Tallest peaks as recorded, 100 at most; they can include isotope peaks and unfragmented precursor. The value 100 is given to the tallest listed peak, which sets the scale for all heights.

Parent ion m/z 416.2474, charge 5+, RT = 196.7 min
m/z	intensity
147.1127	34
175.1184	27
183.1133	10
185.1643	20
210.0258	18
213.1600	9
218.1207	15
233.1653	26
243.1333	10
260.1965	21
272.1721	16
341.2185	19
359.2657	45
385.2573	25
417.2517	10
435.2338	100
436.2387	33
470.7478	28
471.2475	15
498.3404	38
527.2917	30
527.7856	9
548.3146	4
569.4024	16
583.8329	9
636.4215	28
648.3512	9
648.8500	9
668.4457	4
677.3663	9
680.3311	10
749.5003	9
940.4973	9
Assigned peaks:
b7^2 435.2338
y3 359.2657
y1 147.1127
b9^2 527.2917
b8^2 470.7478
a2 233.1653
y2 260.1965
int. LV-28 185.1643
y5 569.4024
b8^2 M+1 471.2475
int. LE 243.1333
b11^2 648.3512
b11^2 M+1 648.8500
b8 940.4973
int. LV 213.1600
b10^2 583.8329
Best match: LFKDHDLALLEVNPLVIK
Confidence: 0.99
Chemical formula: C98H161N23O26
Calculated mass: 2076.1983 Da
Error: +1.1 ppm
Intensity explained: 58%
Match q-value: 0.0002
Source protein: Succinate--CoA ligase [ADP-forming] subunit beta (sucC, Q88FB2)
Residues: 187-204
Measured neutral mass: 2076.201 Da

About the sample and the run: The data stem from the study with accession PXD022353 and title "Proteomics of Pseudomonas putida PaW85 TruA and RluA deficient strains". The sample was prepared from Pseudomonas putida KT2440. Experimental condition: strain: PaW85 (KT2440 isogenic); material: whole cells; genotype: rluA deletion; medium: M9 glucose + casamino acids; time: mid-log phase. Digestion was done with trypsin. The instrument was LTQ Orbitrap XL.